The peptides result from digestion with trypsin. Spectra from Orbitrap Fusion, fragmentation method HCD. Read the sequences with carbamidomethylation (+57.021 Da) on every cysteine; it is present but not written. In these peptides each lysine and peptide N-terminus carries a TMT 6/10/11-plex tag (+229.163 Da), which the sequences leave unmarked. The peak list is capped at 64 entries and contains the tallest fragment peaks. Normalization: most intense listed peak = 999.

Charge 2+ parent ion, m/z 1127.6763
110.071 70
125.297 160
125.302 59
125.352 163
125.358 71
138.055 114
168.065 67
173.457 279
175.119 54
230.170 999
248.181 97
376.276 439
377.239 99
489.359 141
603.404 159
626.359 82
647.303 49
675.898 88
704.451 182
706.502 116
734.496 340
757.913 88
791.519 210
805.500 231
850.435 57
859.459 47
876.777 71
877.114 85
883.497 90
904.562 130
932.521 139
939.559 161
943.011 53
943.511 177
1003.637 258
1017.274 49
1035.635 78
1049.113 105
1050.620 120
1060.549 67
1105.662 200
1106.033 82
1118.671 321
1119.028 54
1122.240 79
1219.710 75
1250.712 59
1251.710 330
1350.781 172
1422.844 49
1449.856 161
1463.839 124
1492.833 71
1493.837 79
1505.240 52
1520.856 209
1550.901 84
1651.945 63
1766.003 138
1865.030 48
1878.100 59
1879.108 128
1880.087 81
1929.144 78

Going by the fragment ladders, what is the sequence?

Charge 2+ and m/z 1127.6763 put the neutral mass of the precursor at 2253.338 Da.

Reading from the C-terminal end, the y series starts at water plus a proton (19.018):
y1 376.276: +357.258 = K(+229.16)
y2 489.359: +113.083 = L/I
y3 603.404: +114.045 = N
y4 704.451: +101.047 = T
y5 805.500: +101.049 = T
y6 904.562: +99.062 = V
y7 1003.637: +99.075 = V
y8 1118.671: +115.034 = D
y9 1219.710: +101.039 = T
y11 1463.839: +244.129 = tentatively F + P, or L/I + M, order unknown
y12 1520.856: +57.017 = G
y13 1878.100: +357.244 = K(+229.16)
Gap from the last y ion to MH+: 376.25 = F with the terminal +229.16

b ions: N-terminus first, starting mass one proton (1.007):
b1 377.239: +376.232 = F with the terminal +229.16
b2 734.496: +357.257 = K(+229.16)
b3 791.519: +57.023 = G
b5 1035.635: +244.116 = tentatively F + P, or L/I + M, order unknown
b7 1251.710: +216.075 = tentatively D + T, or E + S, order unknown
b8 1350.781: +99.071 = V
b9 1449.856: +99.075 = V
b10 1550.901: +101.045 = T
b11 1651.945: +101.044 = T
b12 1766.003: +114.058 = N
From the last b ion to the whole peptide (MH+, less water): 470.33 = tentatively K(+229.16) + L/I, order unknown

Partial sequence: FKG[gap 244.116]TDVVTTNLK. I and L are not distinguished.

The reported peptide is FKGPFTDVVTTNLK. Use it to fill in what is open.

244.116 = PF (calculated 244.121)
Its calculated mass is 2253.334 Da, and the precursor gives 2253.338.

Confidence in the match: 0.99
Assignments: {"376.28": "y1", "489.36": "y2", "603.40": "y3", "704.45": "y4", "805.50": "y5", "904.56": "y6", "1003.64": "y7", "1118.67": "y8", "1219.71": "y9", "1463.84": "y11", "1520.86": "y12", "1878.10": "y13", "939.56": "y13²⁺", "377.24": "b1", "734.50": "b2", "791.52": "b3", "1035.64": "b5", "1251.71": "b7", "626.36": "b7²⁺", "1350.78": "b8", "675.90": "b8²⁺", "1449.86": "b9", "1550.90": "b10", "1651.95": "b11", "1766.00": "b12", "883.50": "b12²⁺", "706.50": "a2", "230.17": "whole tag", "1879.11": "y13 isotope"}